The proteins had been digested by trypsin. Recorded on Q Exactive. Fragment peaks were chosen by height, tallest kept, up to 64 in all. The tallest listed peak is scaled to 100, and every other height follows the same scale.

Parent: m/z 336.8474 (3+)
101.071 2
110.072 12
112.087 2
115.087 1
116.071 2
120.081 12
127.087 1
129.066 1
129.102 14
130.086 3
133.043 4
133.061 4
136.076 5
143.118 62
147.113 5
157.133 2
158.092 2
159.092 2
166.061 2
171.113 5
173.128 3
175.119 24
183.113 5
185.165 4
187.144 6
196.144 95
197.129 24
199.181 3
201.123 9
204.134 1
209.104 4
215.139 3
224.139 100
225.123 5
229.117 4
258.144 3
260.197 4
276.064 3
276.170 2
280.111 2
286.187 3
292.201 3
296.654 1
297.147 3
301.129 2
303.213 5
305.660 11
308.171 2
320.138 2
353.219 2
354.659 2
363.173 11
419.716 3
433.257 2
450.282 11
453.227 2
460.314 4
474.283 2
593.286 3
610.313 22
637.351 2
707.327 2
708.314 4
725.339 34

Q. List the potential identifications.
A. GIIDC[Carbamidomethyl]FKR
How sure: 99%

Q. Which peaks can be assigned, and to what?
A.
112.087 → imm. R-NH3
120.081 → imm. F
133.043 → imm. C(cam)
143.118 → a2
158.092 → y1-NH3
171.113 → b2
175.119 → y1
286.187 → y2-NH3
297.147 → y4-NH3++
303.213 → y2
305.660 → y4++
354.659 → y5-NH3++
363.173 → y5++
419.716 → y6++
433.257 → y3-NH3
450.282 → y3
593.286 → y4-NH3
610.313 → y4
707.327 → y5-H2O
708.314 → y5-NH3
725.339 → y5